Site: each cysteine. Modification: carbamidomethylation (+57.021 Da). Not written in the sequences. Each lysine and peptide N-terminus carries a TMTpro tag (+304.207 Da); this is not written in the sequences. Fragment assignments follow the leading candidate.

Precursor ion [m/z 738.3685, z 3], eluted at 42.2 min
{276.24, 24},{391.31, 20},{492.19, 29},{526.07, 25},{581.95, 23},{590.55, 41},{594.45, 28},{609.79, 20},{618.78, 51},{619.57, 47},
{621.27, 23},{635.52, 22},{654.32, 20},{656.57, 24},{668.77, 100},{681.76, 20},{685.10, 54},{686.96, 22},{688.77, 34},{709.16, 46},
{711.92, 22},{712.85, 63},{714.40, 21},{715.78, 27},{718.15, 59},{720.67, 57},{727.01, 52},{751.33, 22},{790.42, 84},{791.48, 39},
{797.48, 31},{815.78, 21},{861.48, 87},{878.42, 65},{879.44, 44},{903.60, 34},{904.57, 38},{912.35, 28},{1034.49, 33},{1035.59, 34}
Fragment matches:
  276.24 y2+
  391.31 y3+
  492.19 y4+
  526.07 b7++
  590.55 b8++
  594.45 b3+
  609.79 b9-H2O++
  618.78 b9++
  621.27 y5+
  668.77 b10++
  790.42 b5+
  791.48 b5+ isotope
  878.42 y7+
  879.44 y7+ isotope
  903.60 b6+
  904.57 y16++
  912.35 b14++
  1034.49 y9+
Shortlist:
#1 TSTPVIM(ox)EGVQEETDTR (confidence 99%)
Mods: oxidation on M7
Formula: C85[13C]7H154N22[15N]2O36S
Monoisotopic mass: 2212.0854 Da
Source protein: Biorientation of chromosomes in cell division protein 1-like 1 (BOD1L1, Q8NFC6)
Protein positions: 658-674
Neutral mass: 2212.084 Da
Residues the ladder does not order: S2-T3, P4-V5, Q11-E12, T16-R17

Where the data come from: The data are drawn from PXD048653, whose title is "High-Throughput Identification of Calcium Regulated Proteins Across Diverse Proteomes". Organism(s): Homo sapiens. Proteome integral solubility alteration (PISA) thermal stability assays were used to find proteins whose thermostability changes with calcium, across human cell lysate, yeast lysate and mouse mitochondria. In these runs, HEK293T lysates treated with EGTA, calcium, magnesium or calcium plus magnesium were heated over a 42-62 °C gradient, and the soluble fractions were TMTpro-multiplexed and fractionated. Sample conditions: strain: HEK293T; material: cell lysate, soluble fraction after heating; treatment: thermal gradient 42-62 °C (PISA); fraction: 3. The digesting enzyme was trypsin. Fragment spectra were generated by CID and measured on Orbitrap Eclipse. Fragment m/z values are accurate only to about 0.5.